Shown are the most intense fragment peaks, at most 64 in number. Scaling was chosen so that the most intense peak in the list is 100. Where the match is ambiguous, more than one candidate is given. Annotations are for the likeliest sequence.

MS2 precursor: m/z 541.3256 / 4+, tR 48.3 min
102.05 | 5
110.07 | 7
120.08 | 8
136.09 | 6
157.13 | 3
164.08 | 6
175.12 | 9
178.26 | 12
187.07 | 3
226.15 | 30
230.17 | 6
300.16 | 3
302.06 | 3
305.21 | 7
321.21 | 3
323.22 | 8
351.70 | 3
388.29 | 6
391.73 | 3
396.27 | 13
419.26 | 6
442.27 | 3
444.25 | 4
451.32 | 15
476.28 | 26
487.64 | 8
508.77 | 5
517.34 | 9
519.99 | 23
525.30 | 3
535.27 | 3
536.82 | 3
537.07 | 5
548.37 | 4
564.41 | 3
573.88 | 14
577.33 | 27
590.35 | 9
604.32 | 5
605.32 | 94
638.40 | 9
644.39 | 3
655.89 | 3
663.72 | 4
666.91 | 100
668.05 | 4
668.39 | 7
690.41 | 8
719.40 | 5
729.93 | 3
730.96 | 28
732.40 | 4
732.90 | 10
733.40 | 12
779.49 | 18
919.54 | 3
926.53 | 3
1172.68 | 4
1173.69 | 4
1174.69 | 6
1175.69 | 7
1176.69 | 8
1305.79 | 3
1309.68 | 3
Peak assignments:
| m/z | ion |
|---|---|
| 175.12 | y_1 |
| 396.27 | y_4++ |
| 517.34 | y_6++ |
| 573.88 | y_7++ |
| 638.40 | y_8++ |
| 666.91 | y_9++ |
| 444.25 | b_7++ |
| 508.77 | b_8++ |
| 536.82 | prec-H2O++++ |
| 537.07 | prec-NH3++++ |
| 300.16 | int. GEL |
| 102.05 | imm E |
| 305.21 | tag ion |
Interpretation: GGGEPK(tmtpro)GELLEAIK(tmtpro)R [probable, 90%]
Formula: C83[13C]14H166N22[15N]4O28
Calculated monoisotopic mass: 2161.2716 Da
From protein: Superoxide dismutase [Mn], mitochondrial (Sod2, P09671)
Location: 109-123
Taxon: Mus musculus
Observed mass: 2161.273 Da
Stretches of unproven order: G1-K6, L10-E11, A12-K14

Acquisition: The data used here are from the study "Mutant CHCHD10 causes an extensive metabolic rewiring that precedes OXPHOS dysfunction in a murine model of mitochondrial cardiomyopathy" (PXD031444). The sample was taken from Mus musculus. Experimental condition: material: heart. The digest was prepared with trypsin. Precursors were fragmented using HCD; instrument: Orbitrap Fusion Lumos.